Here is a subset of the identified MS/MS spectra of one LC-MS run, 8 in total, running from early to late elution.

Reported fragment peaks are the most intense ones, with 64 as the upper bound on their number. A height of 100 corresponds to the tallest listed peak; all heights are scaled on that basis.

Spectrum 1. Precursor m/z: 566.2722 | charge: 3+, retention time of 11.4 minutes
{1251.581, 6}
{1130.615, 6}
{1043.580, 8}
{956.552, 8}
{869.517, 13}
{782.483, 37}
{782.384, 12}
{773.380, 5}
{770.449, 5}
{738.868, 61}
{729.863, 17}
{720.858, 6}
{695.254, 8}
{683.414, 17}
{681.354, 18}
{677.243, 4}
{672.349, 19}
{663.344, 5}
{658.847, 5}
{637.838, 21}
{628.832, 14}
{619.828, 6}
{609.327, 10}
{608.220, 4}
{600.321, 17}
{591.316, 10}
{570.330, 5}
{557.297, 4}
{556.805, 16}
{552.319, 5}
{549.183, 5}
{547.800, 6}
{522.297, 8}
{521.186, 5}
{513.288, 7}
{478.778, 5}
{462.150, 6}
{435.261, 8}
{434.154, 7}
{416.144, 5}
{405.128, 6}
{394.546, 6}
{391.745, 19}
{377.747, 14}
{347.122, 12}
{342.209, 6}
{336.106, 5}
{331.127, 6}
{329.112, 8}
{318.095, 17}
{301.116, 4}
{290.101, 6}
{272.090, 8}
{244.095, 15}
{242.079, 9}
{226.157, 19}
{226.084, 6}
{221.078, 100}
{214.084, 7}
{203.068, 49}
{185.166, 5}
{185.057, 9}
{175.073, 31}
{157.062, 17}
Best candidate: PKSKELVSSSSSGSDSD (confidence 99%)
Taxon: Homo sapiens; Observed mass: 1695.795 Da; Order not shown by the fragments: P1-K2, S3-E5
Peaks accounted for:
| m/z | ion |
|---|---|
| 221.078 | y2 |
| 336.106 | y3 |
| 226.157 | b2 |
| 570.330 | b5 |
| 683.414 | b6 |
| 342.209 | b6++ |
| 782.483 | b7 |
| 391.745 | b7++ |
| 869.517 | b8 |
| 435.261 | b8++ |
| 956.552 | b9 |
| 478.778 | b9++ |
| 1043.580 | b10 |
| 522.297 | b10++ |
| 1130.615 | b11 |
| 609.327 | b12++ |
| 637.838 | b13++ |
| 681.354 | b14++ |
| 738.868 | b15++ |
| 782.384 | b16++ |
| 203.068 | y2-H2O |
| 318.095 | y3-H2O |
| 405.128 | y4-H2O |
| 462.150 | y5-H2O |
| 549.183 | y6-H2O |
| 552.319 | b5-H2O |
| 513.288 | b10-H2O++ |
| 556.805 | b11-H2O++ |
| 557.297 | b11-NH3++ |
| 600.321 | b12-H2O++ |
| 628.832 | b13-H2O++ |
| 672.349 | b14-H2O++ |
| 729.863 | b15-H2O++ |
| 773.380 | b16-H2O++ |
| 157.062 | int. SS-H2O |
| 175.073 | int. SS |
| 272.090 | int. SDS-H2O |
| 290.101 | int. SDS |
| 347.122 | int. SGSD |

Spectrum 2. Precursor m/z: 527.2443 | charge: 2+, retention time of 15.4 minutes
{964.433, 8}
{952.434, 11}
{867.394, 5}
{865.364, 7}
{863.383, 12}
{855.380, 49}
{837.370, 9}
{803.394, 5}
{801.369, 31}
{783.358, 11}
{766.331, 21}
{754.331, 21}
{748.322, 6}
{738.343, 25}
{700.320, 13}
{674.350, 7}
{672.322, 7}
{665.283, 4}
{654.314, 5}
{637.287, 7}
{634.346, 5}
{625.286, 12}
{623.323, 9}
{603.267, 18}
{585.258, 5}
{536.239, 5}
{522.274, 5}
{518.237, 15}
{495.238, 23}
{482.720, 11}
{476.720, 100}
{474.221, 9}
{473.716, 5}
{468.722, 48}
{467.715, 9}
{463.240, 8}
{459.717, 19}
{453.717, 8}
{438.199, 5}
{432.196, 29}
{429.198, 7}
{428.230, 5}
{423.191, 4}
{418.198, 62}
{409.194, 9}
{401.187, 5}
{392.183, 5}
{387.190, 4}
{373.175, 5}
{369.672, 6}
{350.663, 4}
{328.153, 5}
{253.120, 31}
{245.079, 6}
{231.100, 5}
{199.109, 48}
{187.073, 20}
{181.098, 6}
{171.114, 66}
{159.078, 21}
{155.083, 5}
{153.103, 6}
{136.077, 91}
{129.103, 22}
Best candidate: TPTEKDEYA (confidence 99%)
Taxon: Homo sapiens; Observed mass: 1052.474 Da; Order not shown by the fragments: K5-D6
Peaks accounted for:
| m/z | ion |
|---|---|
| 253.120 | y2 |
| 625.286 | y5 |
| 754.331 | y6 |
| 855.380 | y7 |
| 952.434 | y8 |
| 476.720 | y8++ |
| 199.109 | b2 |
| 429.198 | b4 |
| 672.322 | b6 |
| 801.369 | b7 |
| 401.187 | b7++ |
| 964.433 | b8 |
| 482.720 | b8++ |
| 837.370 | y7-H2O |
| 467.715 | y8-H2O++ |
| 181.098 | b2-H2O |
| 654.314 | b6-H2O |
| 328.153 | b6-NH3++ |
| 783.358 | b7-H2O |
| 392.183 | b7-H2O++ |
| 473.716 | b8-H2O++ |
| 171.114 | a2 |
| 518.237 | precursor-H2O++ |
| 231.100 | int. TE |
| 245.079 | int. DE |
| 373.175 | int. EKD |
| 474.221 | int. TEKD |
| 536.239 | int. KDEY |
| 700.320 | int. PTEKDE |
| 136.077 | imm Y |

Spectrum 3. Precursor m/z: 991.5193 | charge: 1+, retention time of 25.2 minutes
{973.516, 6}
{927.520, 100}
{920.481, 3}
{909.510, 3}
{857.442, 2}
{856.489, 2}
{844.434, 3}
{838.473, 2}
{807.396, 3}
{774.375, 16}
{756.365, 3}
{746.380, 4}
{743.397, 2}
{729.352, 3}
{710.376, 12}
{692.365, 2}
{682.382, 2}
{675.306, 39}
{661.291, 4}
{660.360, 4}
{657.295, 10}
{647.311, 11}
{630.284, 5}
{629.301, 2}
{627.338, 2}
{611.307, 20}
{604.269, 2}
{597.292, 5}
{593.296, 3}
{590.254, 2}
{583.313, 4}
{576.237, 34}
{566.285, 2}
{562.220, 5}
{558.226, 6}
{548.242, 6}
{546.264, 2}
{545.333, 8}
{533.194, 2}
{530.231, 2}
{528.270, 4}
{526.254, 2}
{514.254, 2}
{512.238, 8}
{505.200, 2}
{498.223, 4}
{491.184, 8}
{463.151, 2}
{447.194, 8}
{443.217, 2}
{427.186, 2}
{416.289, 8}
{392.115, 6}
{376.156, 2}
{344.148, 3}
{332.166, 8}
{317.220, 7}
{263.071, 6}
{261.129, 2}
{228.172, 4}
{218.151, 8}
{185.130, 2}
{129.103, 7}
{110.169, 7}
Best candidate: ALM[Oxidation]DEVVKA (confidence 99%)
Taxon: Homo sapiens; Observed mass: 990.512 Da; Order not shown by the fragments: K8-A9
Peaks accounted for:
| m/z | ion |
|---|---|
| 218.151 | y2 |
| 317.220 | y3 |
| 416.289 | y4 |
| 545.333 | y5 |
| 660.360 | y6 |
| 807.396 | y7 |
| 920.481 | y8 |
| 185.130 | b2 |
| 332.166 | b3 |
| 447.194 | b4 |
| 576.237 | b5 |
| 675.306 | b6 |
| 774.375 | b7 |
| 743.397 | y7-CH4SO |
| 512.238 | b5-CH4SO |
| 558.226 | b5-H2O |
| 611.307 | b6-CH4SO |
| 657.295 | b6-H2O |
| 710.376 | b7-CH4SO |
| 756.365 | b7-H2O |
| 838.473 | b8-CH4SO |
| 548.242 | a5 |
| 647.311 | a6 |
| 746.380 | a7 |
| 927.520 | precursor-CH4SO |
| 973.516 | precursor-H2O |
| 344.148 | int. DEV |
| 376.156 | int. LM[Oxidation]D |
| 392.115 | int. M[Oxidation]DE |
| 443.217 | int. DEVV |
| 491.184 | int. M[Oxidation]DEV |
| 505.200 | int. LM[Oxidation]DE |

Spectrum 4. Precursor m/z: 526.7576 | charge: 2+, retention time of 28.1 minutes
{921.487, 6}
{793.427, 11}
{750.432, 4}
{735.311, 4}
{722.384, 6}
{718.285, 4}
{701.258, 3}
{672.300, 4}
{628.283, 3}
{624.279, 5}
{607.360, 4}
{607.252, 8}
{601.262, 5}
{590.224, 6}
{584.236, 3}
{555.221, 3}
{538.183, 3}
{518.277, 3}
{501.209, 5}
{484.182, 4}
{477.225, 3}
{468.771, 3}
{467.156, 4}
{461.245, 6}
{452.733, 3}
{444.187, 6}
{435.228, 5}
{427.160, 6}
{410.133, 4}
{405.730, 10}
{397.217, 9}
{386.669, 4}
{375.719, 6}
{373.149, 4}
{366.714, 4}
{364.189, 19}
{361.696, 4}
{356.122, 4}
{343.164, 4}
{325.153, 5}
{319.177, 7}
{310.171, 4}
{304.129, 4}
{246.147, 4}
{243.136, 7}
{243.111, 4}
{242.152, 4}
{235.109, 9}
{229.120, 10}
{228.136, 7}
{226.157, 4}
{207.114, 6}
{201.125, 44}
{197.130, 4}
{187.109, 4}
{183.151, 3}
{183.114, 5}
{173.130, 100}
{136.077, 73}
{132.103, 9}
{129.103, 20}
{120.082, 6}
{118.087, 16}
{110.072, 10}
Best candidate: SLYAGSNNQV (confidence 99%)
Taxon: Homo sapiens; Observed mass: 1051.501 Da; Order not shown by the fragments: S1-L2, G5-N8
Peaks accounted for:
| m/z | ion |
|---|---|
| 118.087 | y1 |
| 246.147 | y2 |
| 201.125 | b2 |
| 364.189 | b3 |
| 435.228 | b4 |
| 228.136 | y2-H2O |
| 229.120 | y2-NH3 |
| 343.164 | y3-NH3 |
| 601.262 | y6-NH3 |
| 672.300 | y7-NH3 |
| 183.114 | b2-H2O |
| 173.130 | a2 |
| 207.114 | int. YA-CO |
| 235.109 | int. YA |
| 243.111 | int. NQ |
| 373.149 | int. GSNN |
| 444.187 | int. SNNQ |
| 136.077 | imm Y |

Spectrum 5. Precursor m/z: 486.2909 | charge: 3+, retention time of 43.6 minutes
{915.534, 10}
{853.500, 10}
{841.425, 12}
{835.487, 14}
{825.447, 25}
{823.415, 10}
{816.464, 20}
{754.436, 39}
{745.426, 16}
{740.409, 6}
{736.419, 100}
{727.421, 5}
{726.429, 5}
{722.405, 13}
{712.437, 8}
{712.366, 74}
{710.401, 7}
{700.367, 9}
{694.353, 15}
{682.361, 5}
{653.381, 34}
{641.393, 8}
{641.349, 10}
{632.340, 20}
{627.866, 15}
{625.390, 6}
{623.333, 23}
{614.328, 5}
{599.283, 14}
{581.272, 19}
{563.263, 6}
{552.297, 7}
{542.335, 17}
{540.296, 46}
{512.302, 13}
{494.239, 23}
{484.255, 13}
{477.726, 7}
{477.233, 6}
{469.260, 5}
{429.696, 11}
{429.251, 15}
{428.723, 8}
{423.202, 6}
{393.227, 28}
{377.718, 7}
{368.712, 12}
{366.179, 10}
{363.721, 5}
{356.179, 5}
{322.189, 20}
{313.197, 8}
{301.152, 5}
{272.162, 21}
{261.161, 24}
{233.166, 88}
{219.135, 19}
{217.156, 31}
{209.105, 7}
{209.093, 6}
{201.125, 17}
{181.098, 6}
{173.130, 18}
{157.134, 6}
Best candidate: KSNVIVALARDSLA (confidence 90%)
Taxon: Homo sapiens; Observed mass: 1455.851 Da; Order not shown by the fragments: K1-V4, A9-S12, L13-A14
Peaks accounted for:
| m/z | ion |
|---|---|
| 632.340 | y6 |
| 745.426 | y7 |
| 816.464 | y8 |
| 915.534 | y9 |
| 429.251 | b4 |
| 542.335 | b5 |
| 712.437 | b7 |
| 627.866 | b12++ |
| 272.162 | y3-H2O |
| 614.328 | y6-H2O |
| 727.421 | y7-H2O |

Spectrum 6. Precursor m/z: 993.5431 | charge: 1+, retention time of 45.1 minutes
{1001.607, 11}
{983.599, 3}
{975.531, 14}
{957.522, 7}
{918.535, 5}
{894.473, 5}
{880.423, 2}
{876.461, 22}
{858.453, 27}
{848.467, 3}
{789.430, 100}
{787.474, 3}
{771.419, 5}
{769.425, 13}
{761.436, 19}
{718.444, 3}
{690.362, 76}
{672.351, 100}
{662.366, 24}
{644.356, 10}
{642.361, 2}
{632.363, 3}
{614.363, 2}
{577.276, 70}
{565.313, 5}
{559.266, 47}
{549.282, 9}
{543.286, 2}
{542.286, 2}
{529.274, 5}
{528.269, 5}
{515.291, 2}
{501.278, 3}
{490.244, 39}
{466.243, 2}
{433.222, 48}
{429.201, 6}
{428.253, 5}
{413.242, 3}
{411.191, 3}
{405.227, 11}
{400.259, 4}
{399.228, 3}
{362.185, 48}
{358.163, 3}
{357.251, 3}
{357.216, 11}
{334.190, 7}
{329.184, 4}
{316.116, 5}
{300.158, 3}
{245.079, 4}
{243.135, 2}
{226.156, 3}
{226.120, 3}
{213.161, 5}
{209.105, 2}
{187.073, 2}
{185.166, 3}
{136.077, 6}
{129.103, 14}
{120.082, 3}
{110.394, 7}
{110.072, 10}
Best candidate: [Gln->pyro-Glu]-QLHAGSLVSV (confidence 99%)
Taxon: Homo sapiens; Observed mass: 992.536 Da; Order not shown by the fragments: Q1-L2
Peaks accounted for:
| m/z | ion |
|---|---|
| 632.363 | y7 |
| 769.425 | y8 |
| 362.185 | b3 |
| 433.222 | b4 |
| 490.244 | b5 |
| 577.276 | b6 |
| 690.362 | b7 |
| 789.430 | b8 |
| 876.461 | b9 |
| 559.266 | b6-H2O |
| 672.351 | b7-H2O |
| 771.419 | b8-H2O |
| 858.453 | b9-H2O |
| 334.190 | a3 |
| 405.227 | a4 |
| 549.282 | a6 |
| 662.366 | a7 |
| 761.436 | a8 |
| 848.467 | a9 |
| 975.531 | precursor-H2O |
| 185.166 | int. LV-CO |
| 209.105 | int. HA |
| 213.161 | int. LV |
| 329.184 | int. AGSL |
| 357.216 | int. GSLV |
| 110.072 | imm H |

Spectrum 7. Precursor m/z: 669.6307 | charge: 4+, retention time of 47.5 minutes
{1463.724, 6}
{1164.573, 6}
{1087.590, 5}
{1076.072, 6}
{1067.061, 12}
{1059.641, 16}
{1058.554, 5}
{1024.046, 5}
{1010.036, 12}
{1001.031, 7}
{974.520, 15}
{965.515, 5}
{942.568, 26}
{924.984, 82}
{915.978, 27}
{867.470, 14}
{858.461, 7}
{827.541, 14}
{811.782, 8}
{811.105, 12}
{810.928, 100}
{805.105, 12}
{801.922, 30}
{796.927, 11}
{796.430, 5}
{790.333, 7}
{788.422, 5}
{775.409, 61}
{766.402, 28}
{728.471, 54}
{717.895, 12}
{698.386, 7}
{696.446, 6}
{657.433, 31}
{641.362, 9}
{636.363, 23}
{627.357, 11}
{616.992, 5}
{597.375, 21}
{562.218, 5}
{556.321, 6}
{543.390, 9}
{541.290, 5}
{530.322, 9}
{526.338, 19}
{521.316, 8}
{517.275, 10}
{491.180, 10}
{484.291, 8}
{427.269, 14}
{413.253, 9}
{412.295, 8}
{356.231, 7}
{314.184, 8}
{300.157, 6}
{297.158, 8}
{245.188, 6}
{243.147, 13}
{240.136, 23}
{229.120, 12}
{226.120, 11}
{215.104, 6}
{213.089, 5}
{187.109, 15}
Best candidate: EKKAYVRLAPDYDALDVANKIGII (confidence 90%)
Taxon: Homo sapiens; Observed mass: 2674.494 Da; Order not shown by the fragments: E1-A9, P10-D11, K20-G22
Peaks accounted for:
| m/z | ion |
|---|---|
| 245.188 | y2 |
| 543.390 | y5 |
| 657.433 | y6 |
| 728.471 | y7 |
| 827.541 | y8 |
| 942.568 | y9 |
| 1059.641 | b9 |
| 530.322 | b9++ |
| 636.363 | b11++ |
| 717.895 | b12++ |
| 775.409 | b13++ |
| 517.275 | b13+++ |
| 810.928 | b14++ |
| 867.470 | b15++ |
| 924.984 | b16++ |
| 616.992 | b16+++ |
| 974.520 | b17++ |
| 1010.036 | b18++ |
| 1067.061 | b19++ |
| 811.105 | b22+++ |
| 240.136 | b2-H2O |
| 521.316 | b9-H2O++ |
| 627.357 | b11-H2O++ |
| 766.402 | b13-H2O++ |
| 801.922 | b14-H2O++ |
| 858.461 | b15-H2O++ |
| 915.978 | b16-H2O++ |
| 965.515 | b17-H2O++ |
| 1001.031 | b18-H2O++ |
| 1058.554 | b19-NH3++ |
| 187.109 | int. DV-CO |
| 213.089 | int. PD |
| 215.104 | int. DV |
| 229.120 | int. LD |
| 243.147 | int. NK |
| 300.157 | int. DAL |
| 314.184 | int. ANK |
| 356.231 | int. NKI |
| 412.295 | int. KIGI |
| 413.253 | int. VANK |
| 427.269 | int. ANKI |
| 491.180 | int. PDYD |
| 562.218 | int. PDYDA |

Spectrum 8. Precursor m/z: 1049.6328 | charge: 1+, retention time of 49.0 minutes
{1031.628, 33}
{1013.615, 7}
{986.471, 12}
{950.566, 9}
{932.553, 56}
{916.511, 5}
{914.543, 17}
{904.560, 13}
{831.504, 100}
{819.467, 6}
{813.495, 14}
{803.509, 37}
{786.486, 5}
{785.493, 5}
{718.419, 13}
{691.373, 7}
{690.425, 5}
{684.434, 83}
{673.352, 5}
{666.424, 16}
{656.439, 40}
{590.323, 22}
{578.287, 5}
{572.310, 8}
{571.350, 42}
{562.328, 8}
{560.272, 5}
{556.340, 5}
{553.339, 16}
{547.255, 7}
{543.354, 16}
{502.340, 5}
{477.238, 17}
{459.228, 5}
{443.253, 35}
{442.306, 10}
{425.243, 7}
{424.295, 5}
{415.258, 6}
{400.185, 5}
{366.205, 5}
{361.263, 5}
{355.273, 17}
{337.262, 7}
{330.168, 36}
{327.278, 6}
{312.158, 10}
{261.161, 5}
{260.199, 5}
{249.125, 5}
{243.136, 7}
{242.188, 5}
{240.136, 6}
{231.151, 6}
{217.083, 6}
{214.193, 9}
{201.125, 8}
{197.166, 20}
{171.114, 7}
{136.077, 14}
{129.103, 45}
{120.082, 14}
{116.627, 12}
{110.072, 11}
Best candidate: KILSELFTV (confidence 99%)
Taxon: Homo sapiens; Observed mass: 1048.626 Da; Order not shown by the fragments: K1-I2
Peaks accounted for:
| m/z | ion |
|---|---|
| 366.205 | y3 |
| 242.188 | b2 |
| 355.273 | b3 |
| 442.306 | b4 |
| 571.350 | b5 |
| 684.434 | b6 |
| 831.504 | b7 |
| 932.553 | b8 |
| 201.125 | y2-H2O |
| 590.323 | y5-H2O |
| 424.295 | b4-H2O |
| 553.339 | b5-H2O |
| 666.424 | b6-H2O |
| 813.495 | b7-H2O |
| 914.543 | b8-H2O |
| 214.193 | a2 |
| 327.278 | a3 |
| 543.354 | a5 |
| 656.439 | a6 |
| 803.509 | a7 |
| 904.560 | a8 |
| 1031.628 | precursor-H2O |
| 217.083 | int. SE |
| 243.136 | int. EL |
| 249.125 | int. FT |
| 261.161 | int. LF |
| 312.158 | int. LSE-H2O |
| 330.168 | int. LSE |
| 443.253 | int. ILSE |
| 477.238 | int. SELF |
| 120.082 | imm F |

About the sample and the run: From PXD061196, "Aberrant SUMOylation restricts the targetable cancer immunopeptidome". Sampled organism(s): Homo sapiens. Enzyme: none (no digestion step). The fragmentation method was HCD, and the measurements were made on Q Exactive.